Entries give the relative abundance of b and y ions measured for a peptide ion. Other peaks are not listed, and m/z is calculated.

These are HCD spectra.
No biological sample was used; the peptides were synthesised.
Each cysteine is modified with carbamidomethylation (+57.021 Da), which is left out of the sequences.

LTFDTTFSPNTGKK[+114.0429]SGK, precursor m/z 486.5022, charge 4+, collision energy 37
147.1128  130 <y1>
204.1343  100 <y2>
215.1390  240 <b2>
291.1663  170 <y3>
331.2032  10 <y5(2+)>
344.1928  150 <y9(3+)>
359.7140  20 <y6(2+)>
362.2074  20 <b3>
410.2378  110 <y7(2+)>
467.2592  240 <y8(2+)>
477.2344  100 <b4>
515.7856  1000 <y9(2+)>
533.3042  270 <y4>
559.3016  480 <y10(2+)>
578.2820  50 <b5>
632.8359  60 <y11(2+)>
679.3297  30 <b6>
683.3597  30 <y12(2+)>
718.4206  310 <y6>
819.4683  370 <y7>
933.5112  250 <y8>
1030.5640  180 <y9>
1117.5961  40 <y10>
1264.6644  10 <y11>

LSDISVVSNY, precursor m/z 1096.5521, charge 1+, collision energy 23
296.1241  50 <y2>
316.1503  80 <b3>
383.1561  90 <y3>
429.2344  130 <b4>
482.2245  200 <y4>
516.2664  150 <b5>
581.2930  170 <y5>
615.3348  860 <b6>
668.3250  230 <y6>
714.4033  1000 <b7>
781.4091  50 <y7>
801.4352  260 <b8>
896.4360  30 <y8>
915.4782  230 <b9>

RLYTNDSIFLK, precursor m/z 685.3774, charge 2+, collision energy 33
147.1128  600 <y1>
260.1969  490 <y2>
270.1924  40 <b2>
382.1903  60 <b6(2+)>
407.2653  350 <y3>
425.7063  120 <b7(2+)>
433.2558  60 <b3>
520.3494  30 <y4>
534.3035  40 <b4>
607.3813  90 <y5>
648.3464  90 <b5>
763.3734  640 <b6>
850.4053  910 <b7>
963.4894  1000 <b8>
1110.5579  790 <b9>
1223.6418  210 <b10>

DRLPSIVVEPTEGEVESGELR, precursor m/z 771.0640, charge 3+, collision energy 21
175.1190  20 <y1>
288.2030  50 <y2>
385.2194  20 <b3>
391.2320  180 <b7(2+)>
395.2087  20 <y7(2+)>
417.2456  20 <y3>
440.7662  290 <b8(2+)>
474.2671  110 <y4>
505.2875  220 <b9(2+)>
552.7620  20 <y10(2+)>
553.8138  20 <b10(2+)>
561.2991  150 <y5>
604.3377  30 <b11(2+)>
651.8123  1000 <y12(2+)>
668.8590  60 <b12(2+)>
682.3882  180 <b6>
690.3417  260 <y6>
697.3698  40 <b13(2+)>
716.3336  150 <y13(2+)>
761.8910  130 <b14(2+)>
765.8677  30 <y14(2+)>
781.4567  350 <b7>
789.4101  170 <y7>
811.4252  80 <b15(2+)>
815.4020  20 <y15(2+)>
875.9465  40 <b16(2+)>
880.5251  260 <b8>
918.4527  50 <y8>
919.4625  60 <b17(2+)>
975.4742  260 <y9>
1009.5677  610 <b9>
1012.4946  20 <b19(2+)>
1104.5167  60 <y10>
1205.5645  40 <y11>
1207.6681  20 <b11>
1302.6172  340 <y12>
1336.7107  10 <b12>
1431.6598  60 <y13>
1522.7748  20 <b14>

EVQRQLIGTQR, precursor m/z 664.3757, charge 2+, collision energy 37
175.1190  1000 <y1>
303.1775  67 <y2>
461.2467  533 <y4>
486.2909  133 <y8(2+)>
513.2780  200 <b4>
574.3307  467 <y5>
599.8544  533 <y10(2+)>
641.3365  133 <b5>
687.4148  333 <y6>
754.4206  267 <b6>
815.4734  533 <y7>
867.5047  333 <b7>
924.5261  267 <b8>
1025.5739  200 <b9>
1153.6324  200 <b10>

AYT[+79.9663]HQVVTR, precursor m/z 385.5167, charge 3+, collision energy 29
175.1190  270 <y1>
188.1212  20 <y3(2+)>
235.1077  60 <b2>
276.1666  450 <y2>
370.2141  450 <y6(2+)>
375.2350  860 <y3>
416.1217  10 <b3>
474.3035  660 <y4>
542.2528  20 <y8(2+)>
553.1807  30 <b4>
602.3621  1000 <y5>
681.2392  90 <b5>
739.4210  160 <y6>
780.3076  20 <b6>

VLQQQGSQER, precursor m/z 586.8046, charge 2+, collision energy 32
175.1190  110 <y1>
213.1598  270 <b2>
304.1616  100 <y2>
341.2183  200 <b3>
352.6697  40 <y6(2+)>
416.6990  30 <y7(2+)>
432.2201  100 <y3>
469.2769  60 <b4>
480.7283  120 <y8(2+)>
519.2521  120 <y4>
537.2703  80 <y9(2+)>
576.2736  870 <y5>
597.3355  20 <b5>
704.3322  670 <y6>
832.3907  1000 <y7>
960.4493  710 <y8>
1073.5334  70 <y9>

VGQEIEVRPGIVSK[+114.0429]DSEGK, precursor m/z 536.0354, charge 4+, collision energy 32
147.1128  140 <y1>
157.0972  240 <b2>
204.1343  400 <y2>
285.1557  160 <b3>
333.1768  90 <y3>
389.1905  80 <y6(2+)>
414.1983  120 <b4>
420.2089  400 <y4>
432.7065  200 <y7(2+)>
482.2407  100 <y8(2+)>
527.2824  120 <b5>
533.2880  140 <b10(2+)>
535.2358  480 <y5>
536.3019  290 <b14(3+)>
589.8300  70 <b11(2+)>
615.8199  60 <y11(2+)>
693.8704  170 <y12(2+)>
743.4046  450 <y13(2+)>
777.3737  190 <y6>
807.9259  1000 <y14(2+)>
928.9893  830 <y16(2+)>
963.4742  140 <y8>

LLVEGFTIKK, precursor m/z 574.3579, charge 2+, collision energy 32
147.1128  80 <y1>
227.1754  940 <b2>
275.2078  140 <y2>
326.2438  100 <b3>
388.2918  60 <y3>
411.7396  30 <y7(2+)>
455.2864  20 <b4>
461.2738  310 <y8(2+)>
489.3395  70 <y4>
517.8159  190 <y9(2+)>
636.4079  50 <y5>
693.4294  420 <y6>
760.4240  20 <b7>
822.4720  620 <y7>
921.5404  1000 <y8>
1034.6245  120 <y9>

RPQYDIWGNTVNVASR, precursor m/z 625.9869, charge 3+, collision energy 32
175.1190  220 <y1>
254.1611  70 <b2>
262.1510  90 <y2>
333.1881  240 <y3>
382.2197  50 <b3>
387.2007  20 <b6(2+)>
432.2565  170 <y4>
480.2403  80 <b7(2+)>
508.7511  130 <b8(2+)>
545.2831  50 <b4>
546.2994  1000 <y5>
565.7725  30 <b9(2+)>
616.2964  170 <b10(2+)>
645.3679  490 <y6>
660.3100  800 <b5>
746.4155  180 <y7>
773.3940  910 <b6>
860.4584  200 <y8>
917.4799  390 <y9>
959.4734  260 <b7>
1016.4948  210 <b8>
1103.5592  100 <y10>
1130.5377  110 <b9>
1231.5854  40 <b10>

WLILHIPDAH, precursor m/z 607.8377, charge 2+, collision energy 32
156.0768  1000 <y1>
227.1139  240 <y2>
300.1707  360 <b2>
342.1408  20 <y3>
345.1719  80 <y6(2+)>
401.7140  50 <y7(2+)>
413.2547  110 <b3>
439.1936  500 <y4>
458.2560  80 <y8(2+)>
514.7980  60 <y9(2+)>
526.3388  20 <b4>
552.2776  140 <y5>
663.3977  80 <b5>
689.3365  120 <y6>
776.4818  90 <b6>
802.4206  90 <y7>
915.5047  70 <y8>
988.5615  30 <b8>
1028.5887  20 <y9>

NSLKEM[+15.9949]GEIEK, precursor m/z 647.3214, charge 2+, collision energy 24
147.1128  533 <y1>
202.0822  333 <b2>
276.1554  533 <y2>
315.1663  600 <b3>
389.2395  333 <y3>
490.2419  333 <y8(2+)>
546.7839  1000 <y9(2+)>
572.3038  200 <b5>
575.3035  200 <y5>
590.2999  533 <y10(2+)>
719.3392  133 <b6>
722.3389  267 <y6>
851.3815  867 <y7>
905.4033  267 <b8>
979.4765  867 <y8>
1018.4874  333 <b9>
1092.5605  200 <y9>
1147.5299  467 <b10>

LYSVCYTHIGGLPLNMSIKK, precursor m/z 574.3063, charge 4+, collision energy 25
147.1128  30 <y1>
159.1128  160 <y4(3+)>
275.2078  20 <y2>
277.1547  230 <b2>
360.7073  20 <y6(2+)>
364.1867  30 <b3>
465.7757  220 <y8(2+)>
475.3239  40 <y4>
557.9799  20 <y15(3+)>
579.3392  40 <y11(2+)>
606.3643  40 <y5>
611.3234  260 <y16(3+)>
626.2950  20 <b11(2+)>
635.8812  20 <y12(2+)>
644.3463  160 <y17(3+)>
673.3569  1000 <y18(3+)>
682.8370  40 <b12(2+)>
704.4106  30 <y13(2+)>
720.4073  100 <y6>
727.7114  240 <y19(3+)>
731.3634  30 <b13(2+)>
754.9345  50 <y14(2+)>
833.4913  20 <y7>
836.4662  120 <y15(2+)>
916.4815  430 <y16(2+)>
930.5441  120 <y8>
966.0157  30 <y17(2+)>
1009.5317  20 <y18(2+)>
1157.6711  30 <y11>
1251.5826  20 <b11>